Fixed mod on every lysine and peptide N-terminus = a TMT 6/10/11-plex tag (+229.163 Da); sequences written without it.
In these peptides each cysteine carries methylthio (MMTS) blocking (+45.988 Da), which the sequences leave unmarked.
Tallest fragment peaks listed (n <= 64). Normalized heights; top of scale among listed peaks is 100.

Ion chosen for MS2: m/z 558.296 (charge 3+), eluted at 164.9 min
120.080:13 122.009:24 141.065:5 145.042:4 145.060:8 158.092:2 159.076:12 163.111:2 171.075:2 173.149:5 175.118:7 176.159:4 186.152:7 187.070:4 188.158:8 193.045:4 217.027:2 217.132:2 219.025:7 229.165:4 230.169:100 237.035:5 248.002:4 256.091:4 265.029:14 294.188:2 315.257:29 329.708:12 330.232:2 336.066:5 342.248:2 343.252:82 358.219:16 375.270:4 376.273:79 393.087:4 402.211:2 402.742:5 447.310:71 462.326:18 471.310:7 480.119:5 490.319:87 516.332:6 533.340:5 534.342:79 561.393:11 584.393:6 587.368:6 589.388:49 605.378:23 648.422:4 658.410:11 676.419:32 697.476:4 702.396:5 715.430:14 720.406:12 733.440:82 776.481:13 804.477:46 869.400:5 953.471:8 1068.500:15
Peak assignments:
120.080 → Imm-F
141.065 → internal AS-H2O
145.060 → internal SG
159.076 → internal AS
187.070 → internal DA
230.169 → cleaved tag
237.035 → internal CD-CO
265.029 → internal CD
294.188 → y4-H2O 2+
315.257 → a1
336.066 → internal ACD
343.252 → b1
376.273 → y1
393.087 → internal GACD
447.310 → y2
462.326 → a2
490.319 → b2
516.332 → y3-H2O
534.342 → y3
561.393 → a3
587.368 → y4-H2O
589.388 → b3
605.378 → y4
648.422 → a4
658.410 → b4-H2O
676.419 → b4
702.396 → y5-H2O
715.430 → b5-H2O
720.406 → y5
733.440 → b5
776.481 → a6
804.477 → b6
869.400 → y6
953.471 → b7
1068.500 → b8
Assignment: LFVSGACDASAK
Confidence: almost certain
Mods: only the fixed ones | Monoisotopic mass: 1671.8730 Da | Bonds covered: 11 of 11 | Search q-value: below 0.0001 | Order not fixed by the main ion series: none

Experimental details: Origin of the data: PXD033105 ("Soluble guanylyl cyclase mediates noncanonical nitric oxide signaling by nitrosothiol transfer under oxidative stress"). Species in the dataset: Mus musculus and Rattus norvegicus. The digest was prepared with trypsin. Spectra from Q Exactive HF.